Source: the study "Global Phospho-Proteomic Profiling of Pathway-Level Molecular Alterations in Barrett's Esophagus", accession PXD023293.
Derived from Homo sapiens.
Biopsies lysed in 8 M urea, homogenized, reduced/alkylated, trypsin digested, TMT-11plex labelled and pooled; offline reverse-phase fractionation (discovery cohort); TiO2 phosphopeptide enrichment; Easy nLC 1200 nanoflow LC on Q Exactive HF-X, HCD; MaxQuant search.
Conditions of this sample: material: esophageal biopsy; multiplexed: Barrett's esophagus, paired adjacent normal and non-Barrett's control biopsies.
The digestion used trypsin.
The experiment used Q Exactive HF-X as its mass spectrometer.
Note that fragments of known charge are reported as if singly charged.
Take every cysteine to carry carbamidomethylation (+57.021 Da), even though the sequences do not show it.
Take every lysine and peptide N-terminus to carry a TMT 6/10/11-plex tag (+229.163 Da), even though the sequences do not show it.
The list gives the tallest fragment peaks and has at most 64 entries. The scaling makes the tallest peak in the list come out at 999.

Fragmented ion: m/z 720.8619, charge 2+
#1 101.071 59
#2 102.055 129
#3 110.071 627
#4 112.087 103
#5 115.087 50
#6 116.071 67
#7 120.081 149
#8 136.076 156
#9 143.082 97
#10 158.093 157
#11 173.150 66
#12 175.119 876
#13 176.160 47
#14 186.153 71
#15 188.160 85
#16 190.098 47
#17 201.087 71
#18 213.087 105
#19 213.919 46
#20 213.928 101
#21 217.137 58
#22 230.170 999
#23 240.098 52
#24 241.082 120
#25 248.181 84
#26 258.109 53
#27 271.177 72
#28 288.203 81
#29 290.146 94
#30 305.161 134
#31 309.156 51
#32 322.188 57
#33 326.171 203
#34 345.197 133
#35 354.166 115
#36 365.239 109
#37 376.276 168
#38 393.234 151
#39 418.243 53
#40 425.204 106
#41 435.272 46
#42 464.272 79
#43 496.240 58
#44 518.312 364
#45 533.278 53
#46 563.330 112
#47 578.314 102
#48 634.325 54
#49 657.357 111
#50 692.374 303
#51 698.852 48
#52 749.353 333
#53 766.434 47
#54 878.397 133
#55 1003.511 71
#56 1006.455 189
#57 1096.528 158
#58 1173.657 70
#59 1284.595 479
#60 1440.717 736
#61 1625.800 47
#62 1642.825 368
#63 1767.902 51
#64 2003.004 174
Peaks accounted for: {"y1": 175.119, "y2": 322.188, "y3": 435.272, "y4": 563.330, "y5": 692.374, "y9": 1096.528, "b1": 345.197, "b3": 533.278, "b4": 634.325, "b5": 749.353, "b6": 878.397, "b7": 1006.455, "y1-17": 158.093, "y2-17": 305.161, "y3-17": 418.243, "prec": 1440.717, "Imm-Q": 101.071, "Imm-E": 102.055, "Imm-R-17": 112.087, "Imm-F": 120.081, "tag ion": 230.170}
Proposed sequence: DSTTDEQLFR - 0.99
Modified residues: only the fixed ones
Chemical formula: C58[13C]4H98N15[15N]O23
Calculated mass: 1439.7095 Da
Share of listed intensity explained: 49%
Species: Homo sapiens
Order not shown by the fragments: S2-T3